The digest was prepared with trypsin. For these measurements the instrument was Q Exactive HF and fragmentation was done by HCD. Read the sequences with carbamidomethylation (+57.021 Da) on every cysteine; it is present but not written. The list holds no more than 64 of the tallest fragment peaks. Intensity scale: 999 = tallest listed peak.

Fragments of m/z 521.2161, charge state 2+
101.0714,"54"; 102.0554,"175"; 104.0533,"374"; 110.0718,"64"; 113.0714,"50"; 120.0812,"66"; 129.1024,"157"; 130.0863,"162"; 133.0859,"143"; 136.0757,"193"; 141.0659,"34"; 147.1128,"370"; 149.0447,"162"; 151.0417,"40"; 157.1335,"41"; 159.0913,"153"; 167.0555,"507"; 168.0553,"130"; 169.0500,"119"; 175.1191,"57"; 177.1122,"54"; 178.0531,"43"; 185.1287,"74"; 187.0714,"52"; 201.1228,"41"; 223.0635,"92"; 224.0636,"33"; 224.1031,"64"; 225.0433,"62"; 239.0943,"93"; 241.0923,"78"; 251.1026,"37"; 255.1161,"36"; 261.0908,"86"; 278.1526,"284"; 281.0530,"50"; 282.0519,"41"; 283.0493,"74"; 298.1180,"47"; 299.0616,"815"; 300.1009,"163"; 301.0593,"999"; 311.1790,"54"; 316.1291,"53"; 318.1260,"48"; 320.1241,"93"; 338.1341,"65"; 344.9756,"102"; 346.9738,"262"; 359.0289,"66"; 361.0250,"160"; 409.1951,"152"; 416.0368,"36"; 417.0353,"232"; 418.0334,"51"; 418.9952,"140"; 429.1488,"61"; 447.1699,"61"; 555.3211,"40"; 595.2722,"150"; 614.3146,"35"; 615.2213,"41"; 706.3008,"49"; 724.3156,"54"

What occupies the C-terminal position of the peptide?
K (lysine).

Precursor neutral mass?
The m/z less the proton mass (1.00728), all multiplied by 2, is 1040.418 Da.

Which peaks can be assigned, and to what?
102.0554,a1
104.0533,imm. M
129.1024,y1-H2O
130.0863,y1-NH3
147.1128,y1
159.0913,imm. W
187.0714,b2
278.1526,y2
300.1009,b3-H2O
409.1951,y3
429.1488,b4-H2O
447.1699,internal MEW
595.2722,y4
615.2213,b5-H2O
706.3008,y5-H2O
724.3156,y5

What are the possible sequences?
1. EGMEWMMK (prob. 0.99)

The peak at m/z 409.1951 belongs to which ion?
The identity of the m/z 409.1951 peak is y3: the last 3 residues (MMK), charge 1+.

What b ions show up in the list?
b2.

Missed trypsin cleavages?
No, none.